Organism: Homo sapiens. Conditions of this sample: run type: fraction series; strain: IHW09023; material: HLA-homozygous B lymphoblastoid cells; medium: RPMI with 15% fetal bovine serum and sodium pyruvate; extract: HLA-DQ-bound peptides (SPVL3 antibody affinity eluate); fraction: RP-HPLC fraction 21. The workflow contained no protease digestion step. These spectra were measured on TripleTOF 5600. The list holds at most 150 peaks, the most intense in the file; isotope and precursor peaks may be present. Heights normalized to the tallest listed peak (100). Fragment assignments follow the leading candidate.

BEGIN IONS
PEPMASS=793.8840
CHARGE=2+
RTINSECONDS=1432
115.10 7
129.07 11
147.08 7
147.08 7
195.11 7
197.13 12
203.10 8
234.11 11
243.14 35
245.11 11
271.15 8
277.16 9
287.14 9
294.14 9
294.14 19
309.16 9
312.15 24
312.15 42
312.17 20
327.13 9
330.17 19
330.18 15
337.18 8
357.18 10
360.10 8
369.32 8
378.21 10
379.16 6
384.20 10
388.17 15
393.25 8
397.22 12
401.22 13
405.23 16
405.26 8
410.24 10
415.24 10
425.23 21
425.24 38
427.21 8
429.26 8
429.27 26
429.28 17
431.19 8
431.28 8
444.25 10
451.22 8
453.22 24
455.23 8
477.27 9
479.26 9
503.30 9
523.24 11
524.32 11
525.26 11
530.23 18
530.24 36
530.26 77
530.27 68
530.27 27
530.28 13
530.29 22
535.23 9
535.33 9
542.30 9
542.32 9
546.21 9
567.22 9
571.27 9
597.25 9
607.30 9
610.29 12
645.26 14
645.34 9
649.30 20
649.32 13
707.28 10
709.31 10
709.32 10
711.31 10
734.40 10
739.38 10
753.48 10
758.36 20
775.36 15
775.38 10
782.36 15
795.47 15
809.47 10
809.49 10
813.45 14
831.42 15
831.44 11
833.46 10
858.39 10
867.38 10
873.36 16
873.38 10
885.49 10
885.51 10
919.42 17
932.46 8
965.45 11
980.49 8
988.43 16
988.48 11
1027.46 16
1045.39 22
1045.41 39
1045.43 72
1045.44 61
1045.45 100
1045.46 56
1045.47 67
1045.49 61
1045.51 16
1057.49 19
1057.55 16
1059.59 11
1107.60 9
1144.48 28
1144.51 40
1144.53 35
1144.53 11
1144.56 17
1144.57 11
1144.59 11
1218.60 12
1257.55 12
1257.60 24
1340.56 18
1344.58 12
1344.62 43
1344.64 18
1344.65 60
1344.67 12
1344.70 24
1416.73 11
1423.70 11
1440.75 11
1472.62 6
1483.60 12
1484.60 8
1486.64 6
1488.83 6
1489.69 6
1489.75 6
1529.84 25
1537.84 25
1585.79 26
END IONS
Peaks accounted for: y4+ 530.26; y6+ 758.36; y7+ 873.38; y8+ 988.43; y9+ 1045.45; y10+ 1144.51; y11+ 1257.60; y12+ 1344.64; b2+ 243.14; b3+ 330.17; b5+ 542.32; b10+ 1057.49; y2-NH3+ 287.14; b3-H2O+ 312.15; b4-H2O+ 425.24
Likeliest peptide: EISLVGDDLDPERE
Assignment confidence: 99%
PTMs: none; Formula: C66H107N17O28; Intensity explained: 18%; Cleavages seen: 8 of 13; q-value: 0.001